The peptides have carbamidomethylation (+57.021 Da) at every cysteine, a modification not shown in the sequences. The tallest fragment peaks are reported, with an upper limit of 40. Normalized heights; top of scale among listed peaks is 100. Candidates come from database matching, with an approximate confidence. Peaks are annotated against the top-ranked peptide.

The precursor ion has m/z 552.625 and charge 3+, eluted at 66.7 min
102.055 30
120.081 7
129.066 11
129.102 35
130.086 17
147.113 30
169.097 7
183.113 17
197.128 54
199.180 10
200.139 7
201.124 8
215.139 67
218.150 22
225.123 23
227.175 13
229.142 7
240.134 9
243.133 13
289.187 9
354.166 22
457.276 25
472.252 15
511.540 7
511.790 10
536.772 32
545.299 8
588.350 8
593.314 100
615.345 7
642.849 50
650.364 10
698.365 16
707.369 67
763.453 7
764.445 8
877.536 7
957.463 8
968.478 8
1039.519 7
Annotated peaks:
147.113 → y(1)
642.849 → y(12)^2
707.369 → y(13)^2
243.133 → b(2)
698.365 → b(13)^2
129.102 → y(1)-H2O
130.086 → y(1)-NH3
968.478 → y(9)-NH3
225.123 → b(2)-H2O
354.166 → b(3)-H2O
102.055 → a(1)
215.139 → a(2)
183.113 → internal IS-H2O
201.124 → internal IS
Candidate sequences:
1. ELEISVGKSVSHENK	highly likely
Chemical formula: C70H118N20O26 | Intensity explained: 49% | Bonds covered: 4 of 14 | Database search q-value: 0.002 | Protein's organism: Homo sapiens | Measured neutral mass: 1654.853 Da

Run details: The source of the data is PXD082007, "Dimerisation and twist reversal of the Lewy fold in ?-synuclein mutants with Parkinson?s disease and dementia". Species of origin: Homo sapiens. Recorded for this sample: material: brain; extract: sarkosyl-insoluble fraction; clinical group: Parkinson's disease; method: label-free LC-MS/MS, Q Exactive Plus. Digestion enzyme: trypsin. Ions fragmented via HCD.